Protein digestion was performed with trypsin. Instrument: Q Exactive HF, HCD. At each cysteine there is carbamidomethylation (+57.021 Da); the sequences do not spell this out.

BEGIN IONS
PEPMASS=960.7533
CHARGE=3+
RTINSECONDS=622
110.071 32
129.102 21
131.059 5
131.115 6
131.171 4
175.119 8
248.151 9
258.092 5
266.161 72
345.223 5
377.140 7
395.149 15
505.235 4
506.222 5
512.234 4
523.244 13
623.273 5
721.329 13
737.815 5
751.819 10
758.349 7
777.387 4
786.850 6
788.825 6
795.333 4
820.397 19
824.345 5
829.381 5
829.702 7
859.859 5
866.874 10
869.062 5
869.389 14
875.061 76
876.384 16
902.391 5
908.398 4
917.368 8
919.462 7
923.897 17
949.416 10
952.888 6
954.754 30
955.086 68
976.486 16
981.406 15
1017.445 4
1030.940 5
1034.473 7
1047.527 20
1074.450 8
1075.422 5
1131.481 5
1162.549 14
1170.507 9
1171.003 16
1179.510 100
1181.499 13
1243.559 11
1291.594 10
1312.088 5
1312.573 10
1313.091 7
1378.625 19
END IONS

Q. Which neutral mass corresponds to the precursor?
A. (m/z − 1.00728) × 3 = 2879.238 Da.

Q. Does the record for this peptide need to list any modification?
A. Yes. Mods: deamidation on N9.

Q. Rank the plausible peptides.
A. CPHKPLGEN(deam)NCGHSEDAGVVCSEAVR [98%]

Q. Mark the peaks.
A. Imm-H (110.071), y1 (175.119), b2 (258.092), HK internal (266.161), y3 (345.223), b3-H2O (377.140), b3 (395.149), b4-H2O (505.235), b4-NH3 (506.222), PLGEN(deam) internal (512.234), b4 (523.244), y6 (721.329), b13^2+ (751.819), y14^2+ (758.349), y15^2+ (786.850), b14^2+ (795.333), y7 (820.397), b15^2+ (859.859), y16^2+ (866.874), y24^3+ (875.061), b16^2+ (917.368), y17^2+ (923.897), b17^2+ (952.888), parent-H2O^3+ (954.754), parent-NH3^3+ (955.086), y9 (976.486), b18^2+ (981.406), b9-NH3 (1017.445), b19^2+ (1030.940), b9 (1034.473), y10 (1047.527), y20^2+ (1074.450), b10-NH3 (1131.481), y11 (1162.549), y22-H2O^2+ (1170.507), y22-NH3^2+ (1171.003), y22^2+ (1179.510), y23^2+ (1243.559), y12 (1291.594), y24^2+ (1312.088), y13 (1378.625)